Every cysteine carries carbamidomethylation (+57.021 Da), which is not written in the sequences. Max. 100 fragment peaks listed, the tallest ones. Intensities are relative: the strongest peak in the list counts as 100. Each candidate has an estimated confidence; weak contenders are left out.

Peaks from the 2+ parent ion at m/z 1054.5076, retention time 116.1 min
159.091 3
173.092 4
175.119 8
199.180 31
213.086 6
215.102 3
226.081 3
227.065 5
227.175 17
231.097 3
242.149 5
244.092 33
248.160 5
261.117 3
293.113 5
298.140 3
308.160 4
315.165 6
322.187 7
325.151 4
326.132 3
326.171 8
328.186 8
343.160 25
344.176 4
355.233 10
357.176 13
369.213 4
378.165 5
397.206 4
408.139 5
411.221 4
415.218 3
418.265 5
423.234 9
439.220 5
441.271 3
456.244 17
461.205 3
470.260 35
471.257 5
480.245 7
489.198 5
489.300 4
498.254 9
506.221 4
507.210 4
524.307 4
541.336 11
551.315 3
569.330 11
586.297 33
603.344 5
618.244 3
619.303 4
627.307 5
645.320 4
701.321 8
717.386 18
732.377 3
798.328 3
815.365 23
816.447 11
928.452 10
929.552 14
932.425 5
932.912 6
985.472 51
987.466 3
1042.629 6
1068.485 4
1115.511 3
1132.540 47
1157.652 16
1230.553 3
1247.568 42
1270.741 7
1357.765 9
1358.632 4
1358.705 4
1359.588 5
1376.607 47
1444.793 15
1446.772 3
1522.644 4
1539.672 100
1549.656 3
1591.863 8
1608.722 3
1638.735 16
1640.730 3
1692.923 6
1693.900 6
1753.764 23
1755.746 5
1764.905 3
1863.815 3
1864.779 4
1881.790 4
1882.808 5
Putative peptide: LIQDVYEDFGLNDYTFR
Estimated probability: 99%
Monoisotopic mass: 2106.9898 Da
Protein's organism: Bacillus atrophaeus
Measured neutral mass: 2107.001 Da
Order taken from the database: none
Peak identities: [(175.12, "y1+ +R"), (322.19, "y2+ +F"), (423.23, "y3+ +T"), (586.30, "y4+ +Y"), (701.32, "y5+ +D"), (815.37, "y6+ +N"), (928.45, "y7+ +L"), (985.47, "y8+ +G"), (1132.54, "y9+ +F"), (1247.57, "y10+ +D"), (1376.61, "y11+ +E"), (1539.67, "y12+ +Y"), (1638.74, "y13+ +V"), (1753.76, "y14+ +D"), (227.18, "b2+ +LI"), (355.23, "b3+ +Q"), (470.26, "b4+ +D"), (569.33, "b5+ +V"), (1115.51, "y9-NH3+"), (1359.59, "y11-NH3+"), (1522.64, "y12-NH3+"), (1863.82, "y15-H2O+"), (551.32, "b5-H2O+"), (199.18, "a2+"), (541.34, "a5+"), (215.10, "internal-DV"), (242.15, "internal-IQ"), (244.09, "internal-QD"), (293.11, "internal-YE"), (343.16, "internal-QDV"), (357.18, "internal-IQD"), (378.17, "internal-DVY"), (408.14, "internal-YED"), (456.24, "internal-IQDV"), (506.22, "internal-QDVY"), (507.21, "internal-DVYE")]

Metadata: The specimen is from Bacillus atrophaeus ATCC 9372. The protease used was trypsin. Measured on Q Exactive HF.